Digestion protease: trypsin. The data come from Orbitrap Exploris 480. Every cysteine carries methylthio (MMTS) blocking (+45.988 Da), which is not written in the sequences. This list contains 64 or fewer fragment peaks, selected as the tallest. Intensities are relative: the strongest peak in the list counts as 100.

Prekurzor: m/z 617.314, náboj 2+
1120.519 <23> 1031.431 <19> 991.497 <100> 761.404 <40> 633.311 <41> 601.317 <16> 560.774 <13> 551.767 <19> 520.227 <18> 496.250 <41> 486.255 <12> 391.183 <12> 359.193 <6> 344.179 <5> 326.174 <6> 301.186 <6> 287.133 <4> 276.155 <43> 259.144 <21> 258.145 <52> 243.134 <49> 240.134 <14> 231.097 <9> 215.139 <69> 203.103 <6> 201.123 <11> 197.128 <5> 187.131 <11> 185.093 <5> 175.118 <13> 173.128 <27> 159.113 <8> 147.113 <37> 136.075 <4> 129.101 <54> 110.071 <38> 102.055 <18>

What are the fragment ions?
147.113,y1
276.155,y2
391.183,y3
520.227,y4
633.311,y5
761.404,y6
991.497,y8
496.250,y8^2
560.774,y9^2
243.134,b2
344.179,b3
601.317,b5
129.101,y1-H2O
258.145,y2-H2O
551.767,y9-H2O^2
326.174,b3-H2O
215.139,a2
203.103,int. ET-CO
231.097,int. ET
359.193,int. TEK
486.255,int. KLED
102.055,imm. E

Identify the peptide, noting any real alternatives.
LETEKLEDEK
Reliability: 99%

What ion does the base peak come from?
mz=991.497; ion=y8; description=the last 8 residues (TEKLEDEK), charge 1+

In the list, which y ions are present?
y1, y2, y3, y4, y5, y6, y8 and y9.

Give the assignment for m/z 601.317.
Assignment for m/z 601.317: b5, i.e. the first 5 residues (LETEK), charge 1+.